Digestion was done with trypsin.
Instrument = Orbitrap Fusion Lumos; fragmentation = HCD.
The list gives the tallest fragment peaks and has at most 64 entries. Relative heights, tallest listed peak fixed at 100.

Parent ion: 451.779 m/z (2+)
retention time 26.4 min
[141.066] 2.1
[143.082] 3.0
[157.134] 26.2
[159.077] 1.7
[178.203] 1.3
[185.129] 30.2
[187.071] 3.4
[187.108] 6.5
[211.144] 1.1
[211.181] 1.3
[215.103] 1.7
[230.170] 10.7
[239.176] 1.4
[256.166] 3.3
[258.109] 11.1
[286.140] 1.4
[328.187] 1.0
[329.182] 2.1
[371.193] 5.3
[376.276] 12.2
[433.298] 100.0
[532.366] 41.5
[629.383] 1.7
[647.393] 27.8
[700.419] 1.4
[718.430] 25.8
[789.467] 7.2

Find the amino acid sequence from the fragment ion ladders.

Precursor (2+) at m/z 451.779: neutral mass 901.543 Da.

y series, reading in from the C-terminus, initial value water plus a proton (19.018):
y1 376.276: +357.258 = K(+229.16)
y2 433.298: +57.022 = G
y3 532.366: +99.068 = V
y4 647.393: +115.027 = D
y5 718.430: +71.037 = A
y6 789.467: +71.037 = A
Taking the last y ion from MH+ leaves 113.08 = L/I

b series | from N-terminus | start H+ (1.007):
b2 185.129: +184.122 = a gap (could be A + L/I, in either order)
b3 256.166: +71.037 = A
b4 371.193: +115.027 = D
The whole peptide (MH+ - H2O) lies 513.35 above the last b ion, matching a gap (could be K(+229.16) + R, in either order)

The peptide assignment is LAADVGK[+229.1629], for which the calculated mass is 901.544 Da. Telling L from I takes more than these masses.

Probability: 99%
Fragment assignments: 433.298 y2, 532.366 y3, 185.129 b2, 647.393 y4, 157.134 a2, 718.430 y5, 376.276 y1, 258.109 int(AAD), 230.170 intact tag, 789.467 y6, 187.108 int(DV-CO), 371.193 b4, 187.071 int(AD), 256.166 b3, 143.082 int(AA), 215.103 int(DV), 159.077 int(AD-CO), 629.383 y4-H2O, 286.140 int(ADV), 700.419 y5-H2O